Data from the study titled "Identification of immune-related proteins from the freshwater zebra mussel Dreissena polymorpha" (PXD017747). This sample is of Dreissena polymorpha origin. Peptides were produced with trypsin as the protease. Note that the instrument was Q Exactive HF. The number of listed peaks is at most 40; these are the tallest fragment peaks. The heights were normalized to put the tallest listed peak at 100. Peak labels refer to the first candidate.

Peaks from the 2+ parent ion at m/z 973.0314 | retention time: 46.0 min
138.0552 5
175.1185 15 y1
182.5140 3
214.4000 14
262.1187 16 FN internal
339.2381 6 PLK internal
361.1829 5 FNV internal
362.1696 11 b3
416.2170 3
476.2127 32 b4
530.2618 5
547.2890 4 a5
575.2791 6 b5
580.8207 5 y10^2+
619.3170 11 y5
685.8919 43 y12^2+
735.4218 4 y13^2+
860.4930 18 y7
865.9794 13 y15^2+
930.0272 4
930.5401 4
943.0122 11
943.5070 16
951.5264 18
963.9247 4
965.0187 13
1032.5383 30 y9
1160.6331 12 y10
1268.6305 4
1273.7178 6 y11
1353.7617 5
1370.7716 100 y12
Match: VDFNVPLKGDKITNTQR (0.99)
Modifications: none; Chemical formula: C85H141N25O27; Calculated monoisotopic mass: 1944.0429 Da; Mass error: +2.8 ppm; Share of listed intensity explained: 76%; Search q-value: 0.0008